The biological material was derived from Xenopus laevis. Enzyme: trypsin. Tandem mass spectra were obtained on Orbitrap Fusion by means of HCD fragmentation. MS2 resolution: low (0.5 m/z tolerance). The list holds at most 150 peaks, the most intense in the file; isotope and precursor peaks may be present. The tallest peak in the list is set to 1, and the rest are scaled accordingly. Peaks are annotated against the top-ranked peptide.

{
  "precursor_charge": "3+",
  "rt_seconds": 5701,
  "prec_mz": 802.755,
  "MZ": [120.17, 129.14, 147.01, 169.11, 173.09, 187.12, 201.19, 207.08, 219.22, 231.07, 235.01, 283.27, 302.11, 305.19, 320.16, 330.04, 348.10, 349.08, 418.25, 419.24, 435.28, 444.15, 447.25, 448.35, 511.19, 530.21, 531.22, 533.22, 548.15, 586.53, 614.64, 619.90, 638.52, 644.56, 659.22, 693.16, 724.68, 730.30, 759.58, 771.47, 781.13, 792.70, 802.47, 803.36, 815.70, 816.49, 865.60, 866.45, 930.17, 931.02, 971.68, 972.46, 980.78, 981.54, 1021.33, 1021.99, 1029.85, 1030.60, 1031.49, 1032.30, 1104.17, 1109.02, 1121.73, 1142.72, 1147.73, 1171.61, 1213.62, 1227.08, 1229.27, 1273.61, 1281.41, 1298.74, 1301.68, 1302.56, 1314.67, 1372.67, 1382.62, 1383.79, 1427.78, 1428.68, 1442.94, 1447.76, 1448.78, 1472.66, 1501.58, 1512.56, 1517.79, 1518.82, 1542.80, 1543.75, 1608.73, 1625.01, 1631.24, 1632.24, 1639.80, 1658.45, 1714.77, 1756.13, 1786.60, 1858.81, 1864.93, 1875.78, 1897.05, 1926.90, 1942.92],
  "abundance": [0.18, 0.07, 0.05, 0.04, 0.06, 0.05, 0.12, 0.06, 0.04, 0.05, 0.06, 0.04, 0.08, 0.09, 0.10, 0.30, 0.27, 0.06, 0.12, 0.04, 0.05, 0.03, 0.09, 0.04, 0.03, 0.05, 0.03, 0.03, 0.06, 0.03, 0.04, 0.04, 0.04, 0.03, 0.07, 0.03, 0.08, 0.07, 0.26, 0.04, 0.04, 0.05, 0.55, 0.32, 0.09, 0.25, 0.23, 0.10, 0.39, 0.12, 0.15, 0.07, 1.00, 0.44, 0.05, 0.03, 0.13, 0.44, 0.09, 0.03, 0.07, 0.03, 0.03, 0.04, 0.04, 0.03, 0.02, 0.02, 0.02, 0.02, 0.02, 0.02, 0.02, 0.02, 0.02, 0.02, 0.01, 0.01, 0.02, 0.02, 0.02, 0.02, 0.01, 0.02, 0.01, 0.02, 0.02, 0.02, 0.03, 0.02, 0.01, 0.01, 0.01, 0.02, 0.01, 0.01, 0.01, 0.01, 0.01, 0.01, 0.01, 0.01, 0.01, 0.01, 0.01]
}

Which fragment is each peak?
F immonium 120.17; y1-H2O 129.14; y1 147.01; a2 173.09; b2 201.19; y2-NH3 231.07; y3 305.19; a3 320.16; b3 348.10; y4 418.25; b4 447.25; b5-H2O 530.21; y5 533.22; b5 548.15; b6-H2O 659.22; y14++ 759.58; y15++ 815.70; y16++ 865.60; y17++ 930.17; y18-H2O++ 971.68; y18++ 980.78; y19++ 1029.85; b21-H2O++ 1121.73; y10-NH3 1171.61; y12-H2O 1314.67; y14 1517.79; y14 isotope 1518.82

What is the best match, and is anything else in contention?
* [Acetyl]-ASFVTEVLANSGRLEKEDLGTK 0.99

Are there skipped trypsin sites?
2 (after R13 and K16).

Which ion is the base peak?
Ion: y18++. m/z: 980.78. Corresponds to the last 18 residues (TEVLANSGRLEKEDLGTK), charge 2+.